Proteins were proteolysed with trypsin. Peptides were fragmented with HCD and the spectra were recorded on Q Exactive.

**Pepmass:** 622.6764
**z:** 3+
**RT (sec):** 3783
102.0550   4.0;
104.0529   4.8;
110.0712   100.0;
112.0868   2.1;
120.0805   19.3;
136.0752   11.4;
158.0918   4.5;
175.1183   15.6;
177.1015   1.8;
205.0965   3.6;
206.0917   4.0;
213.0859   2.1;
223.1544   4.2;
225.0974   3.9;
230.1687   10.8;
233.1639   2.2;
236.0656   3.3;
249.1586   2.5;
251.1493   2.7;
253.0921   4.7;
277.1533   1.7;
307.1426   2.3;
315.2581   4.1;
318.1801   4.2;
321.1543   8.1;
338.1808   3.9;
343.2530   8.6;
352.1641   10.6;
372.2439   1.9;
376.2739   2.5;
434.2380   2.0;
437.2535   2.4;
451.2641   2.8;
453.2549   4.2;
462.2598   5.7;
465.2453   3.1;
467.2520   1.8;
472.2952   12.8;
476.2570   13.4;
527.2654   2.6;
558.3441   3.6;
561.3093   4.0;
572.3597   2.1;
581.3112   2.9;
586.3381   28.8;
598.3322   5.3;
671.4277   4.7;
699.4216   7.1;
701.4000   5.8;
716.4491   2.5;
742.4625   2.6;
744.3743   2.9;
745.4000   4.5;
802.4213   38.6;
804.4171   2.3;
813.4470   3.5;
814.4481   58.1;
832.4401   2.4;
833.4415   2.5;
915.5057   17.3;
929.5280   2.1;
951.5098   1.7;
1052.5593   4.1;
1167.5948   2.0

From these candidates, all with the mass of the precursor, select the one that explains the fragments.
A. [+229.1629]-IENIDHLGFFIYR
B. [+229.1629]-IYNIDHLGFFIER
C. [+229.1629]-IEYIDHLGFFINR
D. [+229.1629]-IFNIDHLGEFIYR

A, sequence [+229.1629]-IENIDHLGFFIYR. The number of matched b and y ions is 17 for A, 2 for B, 3 for C and 5 for D.

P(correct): 0.99
Ions assigned: 102.0550 = immonium E, 110.0712 = immonium H, 112.0868 = immonium R-NH3, 120.0805 = immonium F, 136.0752 = immonium Y, 158.0918 = y1-NH3, 175.1183 = y1, 177.1015 = int(GF-CO), 205.0965 = int(GF), 223.1544 = int(HL-CO), 225.0974 = int(DH-CO), 230.1687 = intact tag, 249.1586 = int(IY-CO), 251.1493 = int(HL), 253.0921 = int(DH), 277.1533 = int(IY), 315.2581 = a1, 318.1801 = int(LGF), 321.1543 = y2-NH3, 338.1808 = y2, 343.2530 = b1, 352.1641 = int(GFF), 434.2380 = y3-NH3, 451.2641 = y3, 465.2453 = int(LGFF), 467.2520 = b6-H2O++, 472.2952 = b2, 476.2570 = b6++, 558.3441 = a3, 561.3093 = b8++, 581.3112 = y4-NH3, 586.3381 = b3, 598.3322 = y4, 671.4277 = a4, 699.4216 = b4, 745.4000 = y5, 802.4213 = y6, 814.4481 = b5, 915.5057 = y7, 951.5098 = b6, 1052.5593 = y8, 1167.5948 = y9
Likely co-fragmented peptide: [+229.1629]-AALSEMVEYITHNR, 3+, precursor 621.66. Ions: 372.2439 = b2, 527.2654 = y4, 572.3597 = b4, 701.4000 = b5, 832.4401 = b6